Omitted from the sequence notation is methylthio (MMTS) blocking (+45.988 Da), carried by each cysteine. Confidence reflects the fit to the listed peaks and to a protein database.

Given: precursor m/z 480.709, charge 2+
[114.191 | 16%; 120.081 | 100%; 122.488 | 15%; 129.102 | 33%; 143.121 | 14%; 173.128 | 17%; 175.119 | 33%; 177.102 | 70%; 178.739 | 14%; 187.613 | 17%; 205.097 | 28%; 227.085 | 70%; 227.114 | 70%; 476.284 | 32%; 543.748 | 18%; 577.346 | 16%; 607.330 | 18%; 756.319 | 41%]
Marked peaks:
ion	m/z
immonium F	120.081
y1	175.119
a2	177.102
b2	205.097
y4	476.284
y5	607.330
y6	756.319
Rank 1: GFCMSTLR, 99%
PTMs: only the fixed ones
Molecular formula: C39H65N11O11S3
Monoisotopic mass: 959.4027 Da
Bond coverage: 4 of 7
Protein match: WD repeat-containing protein 48 (WDR48, Q8TAF3)
Protein positions: 107-114
Organism: Homo sapiens
Measured neutral mass: 959.403 Da

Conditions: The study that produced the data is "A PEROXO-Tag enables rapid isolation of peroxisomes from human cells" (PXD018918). The biological source of the sample is Homo sapiens. S-Trap digestion with trypsin; pooled whole-cell or IP peptides fractionated by basic reversed-phase HPLC; nano-LC on C18 with Q Exactive HF-X, top-20 data-dependent acquisition for spectral libraries. Sample conditions: strain: HEK293T; material: whole-cell lysate; extract: none (whole-cell digest); pool: Control-PEROXO and HA-PEROXO cells combined, high pH fractionated. Digestion of the proteins employed trypsin. The instrument in this experiment was Q Exactive HF-X.